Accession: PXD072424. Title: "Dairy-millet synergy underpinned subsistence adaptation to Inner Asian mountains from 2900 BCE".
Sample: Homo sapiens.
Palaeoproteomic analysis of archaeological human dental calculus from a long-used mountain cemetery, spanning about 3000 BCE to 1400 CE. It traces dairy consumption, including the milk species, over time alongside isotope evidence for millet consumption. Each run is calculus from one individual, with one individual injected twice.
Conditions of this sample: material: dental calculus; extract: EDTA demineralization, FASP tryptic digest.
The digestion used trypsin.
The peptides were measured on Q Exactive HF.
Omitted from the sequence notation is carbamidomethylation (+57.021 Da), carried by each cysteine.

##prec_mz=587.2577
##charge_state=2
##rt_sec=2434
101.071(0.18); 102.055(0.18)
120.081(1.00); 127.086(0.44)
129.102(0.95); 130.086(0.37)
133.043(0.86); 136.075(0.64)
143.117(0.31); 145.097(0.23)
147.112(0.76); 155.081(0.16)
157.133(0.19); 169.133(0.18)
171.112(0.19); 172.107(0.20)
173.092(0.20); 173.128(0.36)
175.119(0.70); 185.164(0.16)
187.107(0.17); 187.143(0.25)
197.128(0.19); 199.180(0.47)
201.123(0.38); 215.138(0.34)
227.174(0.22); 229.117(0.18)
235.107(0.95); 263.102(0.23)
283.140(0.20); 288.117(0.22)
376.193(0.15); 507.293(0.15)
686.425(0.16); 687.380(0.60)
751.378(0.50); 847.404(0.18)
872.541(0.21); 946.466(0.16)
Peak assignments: y_1 +K 147.11, y_5 507.29, y_7 +PM(ox) 751.38, y_7^2+ 376.19, b_2 +DF 263.10, y_1-18 129.10, y_1-17 130.09, y_7-64 687.38, a_2 235.11, imm(F) 120.08, imm(C(cam)) 133.04
Likeliest peptide: DFCPM(ox)GFGVK (prob. 60%); or DFCP(ox)MGFGVK (prob. 15%); or something else (prob. 25%)
Localization is not certain.